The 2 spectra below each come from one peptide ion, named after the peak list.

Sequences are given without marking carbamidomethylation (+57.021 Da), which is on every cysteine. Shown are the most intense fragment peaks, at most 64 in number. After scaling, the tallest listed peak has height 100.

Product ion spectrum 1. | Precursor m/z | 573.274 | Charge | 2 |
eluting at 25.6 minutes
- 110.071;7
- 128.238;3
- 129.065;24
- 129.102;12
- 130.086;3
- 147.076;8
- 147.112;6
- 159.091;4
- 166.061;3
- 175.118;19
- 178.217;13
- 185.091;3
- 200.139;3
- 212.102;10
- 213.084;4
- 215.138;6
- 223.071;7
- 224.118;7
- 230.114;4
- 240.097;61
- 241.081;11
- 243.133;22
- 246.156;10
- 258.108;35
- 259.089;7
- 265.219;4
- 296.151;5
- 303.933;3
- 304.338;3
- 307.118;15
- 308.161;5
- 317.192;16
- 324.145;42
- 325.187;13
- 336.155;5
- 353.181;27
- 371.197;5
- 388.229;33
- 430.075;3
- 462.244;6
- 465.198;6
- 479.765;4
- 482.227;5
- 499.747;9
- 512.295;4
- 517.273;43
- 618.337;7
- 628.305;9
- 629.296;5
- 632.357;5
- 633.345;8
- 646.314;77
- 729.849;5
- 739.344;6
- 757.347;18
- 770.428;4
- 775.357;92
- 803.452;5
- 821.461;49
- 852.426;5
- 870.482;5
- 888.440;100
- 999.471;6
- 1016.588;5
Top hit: EQLEEEAAAR [firm]
Backbone bonds with an ion: 8 of 9
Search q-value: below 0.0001
Residues the ladder does not order: E1-Q2
Assigned peaks: y1 175.118 | y2 246.156 | y3 317.192 | y4 388.229 | y5 517.273 | y6 646.314 | y7 775.357 | y8 888.440 | b2 258.108 | y6-H2O 628.305 | y7-H2O 757.347 | y9-NH3 999.471 | y9-H2O^2 499.747 | b2-H2O 240.097 | b2-NH3 241.081 | b3-H2O 353.181 | b4-H2O 482.227 | a2 230.114 | internal-LE-CO 215.138 | internal-LE 243.133

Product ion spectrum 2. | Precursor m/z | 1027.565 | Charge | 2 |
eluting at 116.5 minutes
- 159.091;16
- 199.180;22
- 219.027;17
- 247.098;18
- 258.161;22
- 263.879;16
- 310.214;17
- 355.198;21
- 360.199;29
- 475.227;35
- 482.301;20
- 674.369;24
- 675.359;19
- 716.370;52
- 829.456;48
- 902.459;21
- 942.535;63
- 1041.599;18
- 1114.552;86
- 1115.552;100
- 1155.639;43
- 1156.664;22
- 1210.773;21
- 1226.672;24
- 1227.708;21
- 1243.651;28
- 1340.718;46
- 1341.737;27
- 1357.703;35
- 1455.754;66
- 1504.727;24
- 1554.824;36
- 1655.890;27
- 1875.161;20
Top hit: ILTATVDNANVLLQIDNAR [firm]
Backbone bonds with an ion: 12 of 18
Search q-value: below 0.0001
Residues the ladder does not order: I1-A4, Q14-I15, N17-R19
Assigned peaks: y3 360.199 | y4 475.227 | y6 716.370 | y7 829.456 | y8 942.535 | y9 1041.599 | y10 1155.639 | y11 1226.672 | y12 1340.718 | y13 1455.754 | y14 1554.824 | y15 1655.890 | b3-H2O 310.214 | b5-H2O 482.301 | a2 199.180

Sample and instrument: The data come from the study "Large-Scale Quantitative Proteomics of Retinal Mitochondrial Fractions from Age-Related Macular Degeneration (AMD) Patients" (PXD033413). This sample is of Homo sapiens origin. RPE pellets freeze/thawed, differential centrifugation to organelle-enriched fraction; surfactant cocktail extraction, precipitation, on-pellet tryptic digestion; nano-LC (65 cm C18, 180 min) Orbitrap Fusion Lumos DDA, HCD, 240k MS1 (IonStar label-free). Sample details: material: retinal pigment epithelium, organelle-enriched fraction; clinical group: early AMD (Minnesota Grading System stage 2). Proteins were digested with trypsin. What were the spectra measured on? Orbitrap Fusion Lumos.